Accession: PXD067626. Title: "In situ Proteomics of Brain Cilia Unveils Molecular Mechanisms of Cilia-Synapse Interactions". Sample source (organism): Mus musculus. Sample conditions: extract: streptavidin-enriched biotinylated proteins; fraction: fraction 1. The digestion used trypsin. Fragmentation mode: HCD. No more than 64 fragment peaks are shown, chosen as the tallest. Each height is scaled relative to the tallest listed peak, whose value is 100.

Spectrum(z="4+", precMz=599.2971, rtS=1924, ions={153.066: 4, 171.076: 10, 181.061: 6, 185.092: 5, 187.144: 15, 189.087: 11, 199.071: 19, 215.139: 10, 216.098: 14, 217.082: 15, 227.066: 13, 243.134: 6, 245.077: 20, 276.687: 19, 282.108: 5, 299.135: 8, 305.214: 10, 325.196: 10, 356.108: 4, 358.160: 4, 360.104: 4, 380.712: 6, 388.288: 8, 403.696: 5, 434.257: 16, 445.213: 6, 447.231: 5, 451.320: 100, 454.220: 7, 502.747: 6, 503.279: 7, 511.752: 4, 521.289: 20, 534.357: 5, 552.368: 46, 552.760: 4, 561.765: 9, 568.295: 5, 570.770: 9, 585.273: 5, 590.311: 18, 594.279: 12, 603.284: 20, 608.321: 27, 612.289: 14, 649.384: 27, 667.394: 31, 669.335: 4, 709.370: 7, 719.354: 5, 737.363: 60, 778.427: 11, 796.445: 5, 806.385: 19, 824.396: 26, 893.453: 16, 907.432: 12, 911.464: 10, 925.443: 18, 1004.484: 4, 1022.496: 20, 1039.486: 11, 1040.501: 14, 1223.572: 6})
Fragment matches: 171.076 [int(ST-H2O)] | 187.144 [int(TI-CO)] | 189.087 [int(ST)] | 199.071 [int(SE-H2O)] | 215.139 [int(TI)] | 216.098 [int(TN)] | 217.082 [int(SE)] | 227.066 [int(ED-H2O)] | 243.134 [int(IE)] | 245.077 [int(ED)] | 276.687 [y2 2+] | 305.214 [tag ion] | 325.196 [y3-H2O 2+] | 358.160 [int(IED)] | 360.104 [int(DED)] | 434.257 [b1] | 447.231 [y5-H2O 2+] | 451.320 [y1] | 503.279 [b2-H2O] | 511.752 [y6-H2O 2+] | 521.289 [b2] | 534.357 [y2-H2O] | 552.368 [y2] | 568.295 [y7-H2O 2+] | 590.311 [b3-H2O] | 608.321 [b3] | 649.384 [y3-H2O] | 667.394 [y3] | 669.335 [y9-H2O 2+] | 709.370 [a4] | 719.354 [b4-H2O] | 737.363 [b4] | 778.427 [y4-H2O] | 796.445 [y4] | 806.385 [b5-H2O] | 824.396 [b5] | 893.453 [y5-H2O] | 907.432 [b6-H2O] | 911.464 [y5] | 925.443 [b6] | 1022.496 [y6-H2O] | 1039.486 [b7] | 1040.501 [y6] | 1223.572 [b9-H2O]
Best match: [TMTpro]-ESSESTNTTIEDEDTK[TMTpro] (very strong, 99%)
Modifications: a TMTpro tag on the N-terminus and a TMTpro tag on K16 | Molecular formula: C85[13C]14H162N20[15N]4O43 | Monoisotopic mass: 2393.1579 Da | Precursor mass error: +0.6 ppm | Cleavages seen: 13 of 15 | Protein: Calcium/calmodulin-dependent protein kinase type II subunit alpha (Camk2a, P11798) | Protein positions: 329-344 | Neutral mass: 2393.159 Da | Order taken from the database: T8-I10